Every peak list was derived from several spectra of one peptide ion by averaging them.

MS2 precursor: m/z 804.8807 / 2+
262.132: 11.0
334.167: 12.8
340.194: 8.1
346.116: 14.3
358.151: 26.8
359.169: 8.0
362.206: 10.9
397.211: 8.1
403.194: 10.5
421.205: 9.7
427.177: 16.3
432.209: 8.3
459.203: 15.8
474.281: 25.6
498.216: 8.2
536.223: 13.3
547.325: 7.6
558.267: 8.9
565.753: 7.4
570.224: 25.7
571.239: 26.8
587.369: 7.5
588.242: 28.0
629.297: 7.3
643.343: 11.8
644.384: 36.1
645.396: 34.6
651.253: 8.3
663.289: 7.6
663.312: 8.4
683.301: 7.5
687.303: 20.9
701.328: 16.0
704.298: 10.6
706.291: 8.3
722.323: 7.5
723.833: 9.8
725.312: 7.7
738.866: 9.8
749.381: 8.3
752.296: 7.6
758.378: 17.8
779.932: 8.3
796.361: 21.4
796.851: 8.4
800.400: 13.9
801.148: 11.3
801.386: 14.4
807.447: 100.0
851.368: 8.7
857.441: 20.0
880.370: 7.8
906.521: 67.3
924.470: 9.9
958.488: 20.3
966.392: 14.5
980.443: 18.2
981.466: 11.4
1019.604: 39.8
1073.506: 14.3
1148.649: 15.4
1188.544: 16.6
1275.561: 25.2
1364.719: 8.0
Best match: YGLSDDTVDFVGHAL, probability 99%
Mods: none
Formula: C72H105N17O25
Monoisotopic mass: 1607.7468 Da
Share of listed intensity explained: 25%
Order taken from the database: Y1-L3, F10-V11, H13-L15
Labelled peaks:
262.132: 11.0 ?
334.167: 12.8 b3
340.194: 8.1 y3
346.116: 14.3 ?
358.151: 26.8 ?
359.169: 8.0 ?
362.206: 10.9 ?
397.211: 8.1 y4
403.194: 10.5 b4-H2O
421.205: 9.7 b4
427.177: 16.3 ?
432.209: 8.3 ?
459.203: 15.8 ?
474.281: 25.6 ?
498.216: 8.2 ?
536.223: 13.3 b5
547.325: 7.6 ?
558.267: 8.9 ?
565.753: 7.4 ?
570.224: 25.7 ?
571.239: 26.8 ?
587.369: 7.5 ?
588.242: 28.0 ?
629.297: 7.3 y12-H2O 2+
643.343: 11.8 y6
644.384: 36.1 ?
645.396: 34.6 ?
651.253: 8.3 b6
663.289: 7.6 ?
663.312: 8.4 ?
683.301: 7.5 ?
687.303: 20.9 ?
701.328: 16.0 ?
704.298: 10.6 ?
706.291: 8.3 ?
722.323: 7.5 ?
723.833: 9.8 ?
725.312: 7.7 ?
738.866: 9.8 ?
749.381: 8.3 ?
752.296: 7.6 b7
758.378: 17.8 y7
779.932: 8.3 ?
796.361: 21.4 parent-NH3 2+
796.851: 8.4 parent-NH3 2+ iso1
800.400: 13.9 ?
801.148: 11.3 ?
801.386: 14.4 ?
807.447: 100.0 ?
851.368: 8.7 b8
857.441: 20.0 y8
880.370: 7.8 ?
906.521: 67.3 ?
924.470: 9.9 ?
958.488: 20.3 y9
966.392: 14.5 b9
980.443: 18.2 ?
981.466: 11.4 ?
1019.604: 39.8 ?
1073.506: 14.3 y10
1148.649: 15.4 ?
1188.544: 16.6 y11
1275.561: 25.2 y12
1364.719: 8.0 ?

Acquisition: The sample under study is from Zea mays. Fragmentation: CID.